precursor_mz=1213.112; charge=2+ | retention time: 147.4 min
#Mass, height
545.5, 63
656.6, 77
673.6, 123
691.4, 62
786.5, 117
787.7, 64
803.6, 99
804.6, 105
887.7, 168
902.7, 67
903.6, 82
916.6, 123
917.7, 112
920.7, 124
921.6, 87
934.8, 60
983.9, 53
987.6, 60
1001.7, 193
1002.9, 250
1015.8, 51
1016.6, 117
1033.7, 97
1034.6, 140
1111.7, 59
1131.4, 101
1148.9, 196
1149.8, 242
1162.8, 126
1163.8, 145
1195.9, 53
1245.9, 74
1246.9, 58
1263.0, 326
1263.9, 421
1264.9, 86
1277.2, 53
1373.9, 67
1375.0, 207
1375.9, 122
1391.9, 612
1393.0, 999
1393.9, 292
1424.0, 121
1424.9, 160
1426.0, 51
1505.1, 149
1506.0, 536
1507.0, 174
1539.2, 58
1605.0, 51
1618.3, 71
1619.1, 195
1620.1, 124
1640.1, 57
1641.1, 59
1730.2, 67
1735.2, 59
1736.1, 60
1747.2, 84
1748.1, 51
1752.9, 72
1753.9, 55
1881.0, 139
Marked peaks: 545.5 is y5 | 656.6 is y6-NH3 | 673.6 is y6 | 887.7 is y8 | 902.7 is b8-H2O | 903.6 is b8-NH3 | 920.7 is b8 | 921.6 is b8 M+1 | 1001.7 is y9 | 1015.8 is b9-H2O | 1016.6 is b9-NH3 | 1033.7 is b9 | 1148.9 is y10 | 1162.8 is b10 | 1163.8 is y20++ | 1245.9 is y11-H2O | 1263.9 is y11 | 1264.9 is y11 M+1 | 1375.0 is y12-H2O | 1393.0 is y12 | 1393.9 is y12 M+1 | 1424.9 is b12 | 1426.0 is b12 M+1 | 1506.0 is y13 | 1507.0 is y13 M+1 | 1619.1 is y14 | 1620.1 is y14 M+1 | 1640.1 is b14 | 1641.1 is b14 M+1 | 1730.2 is y15-NH3 | 1735.2 is b15-H2O | 1747.2 is y15 | 1748.1 is y15 M+1 | 1752.9 is b15 | 1753.9 is b15 M+1 | 1881.0 is b16
Best candidate: VSFTDEQLIEN[Deamidated]FNTLQDVLAK
How sure: more likely than not
Also possible: VSFTDEQLIENFN[Deamidated]TLQDVLAK, less likely
Positional isomers that this scan does not fully resolve.

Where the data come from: The sample originates from Staphylococcus aureus subsp. aureus str. Newman. The sample: strain: Newman; material: cells; medium: chemically defined medium without methionine; treatment: methionine addition after methionine deprivation; dose: 10 mM methionine; time: 60 min after methionine addition; method: Orbitrap Elite, label-free. Proteins were cut into peptides with trypsin. The fragments were produced by CID. Fragment masses are of low resolution, good to about 0.5 m/z.